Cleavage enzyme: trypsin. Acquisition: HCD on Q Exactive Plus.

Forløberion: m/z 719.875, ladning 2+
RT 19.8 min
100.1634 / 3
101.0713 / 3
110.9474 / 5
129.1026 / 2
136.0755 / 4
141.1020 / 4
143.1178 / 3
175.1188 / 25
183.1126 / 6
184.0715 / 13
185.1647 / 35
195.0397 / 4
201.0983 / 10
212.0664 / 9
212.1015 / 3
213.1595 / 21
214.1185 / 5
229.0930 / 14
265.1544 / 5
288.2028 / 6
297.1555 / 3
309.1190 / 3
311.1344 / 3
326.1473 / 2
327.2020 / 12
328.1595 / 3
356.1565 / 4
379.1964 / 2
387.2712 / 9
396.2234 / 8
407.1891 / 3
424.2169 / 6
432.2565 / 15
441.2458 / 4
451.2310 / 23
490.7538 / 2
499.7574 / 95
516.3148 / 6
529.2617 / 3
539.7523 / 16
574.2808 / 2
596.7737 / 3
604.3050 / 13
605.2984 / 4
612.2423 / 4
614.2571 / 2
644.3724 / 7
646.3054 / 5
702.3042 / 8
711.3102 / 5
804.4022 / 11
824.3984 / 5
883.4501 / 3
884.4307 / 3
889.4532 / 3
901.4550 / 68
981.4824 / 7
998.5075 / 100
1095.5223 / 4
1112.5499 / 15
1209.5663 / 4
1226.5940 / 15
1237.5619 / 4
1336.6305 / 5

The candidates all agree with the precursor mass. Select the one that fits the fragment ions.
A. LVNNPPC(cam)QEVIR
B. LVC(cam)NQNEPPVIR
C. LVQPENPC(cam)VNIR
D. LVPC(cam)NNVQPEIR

A
Compare the matched b and y ions: 15 for A, 5 for B, 4 for C and 4 for D.

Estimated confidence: firm
Ions assigned: 101.0713 is imm Q, 175.1188 is y1, 185.1647 is a2, 201.0983 is int(NN-CO), 212.1015 is int(NP), 213.1595 is b2, 214.1185 is int(VN), 229.0930 is int(NN), 288.2028 is y2, 326.1473 is int(NNP), 327.2020 is b3, 328.1595 is int(VNN), 387.2712 is y3, 424.2169 is b4-NH3, 441.2458 is b4, 451.2310 is y7++, 490.7538 is y8-H2O++, 499.7574 is y8++, 516.3148 is y4, 612.2423 is int(PPC(cam)QE), 614.2571 is int(PC(cam)QEV), 644.3724 is y5, 711.3102 is int(PPC(cam)QEV), 804.4022 is y6, 883.4501 is y7-H2O, 884.4307 is y7-NH3, 901.4550 is y7, 981.4824 is y8-NH3, 998.5075 is y8, 1095.5223 is y9-NH3, 1112.5499 is y9, 1209.5663 is y10-NH3, 1226.5940 is y10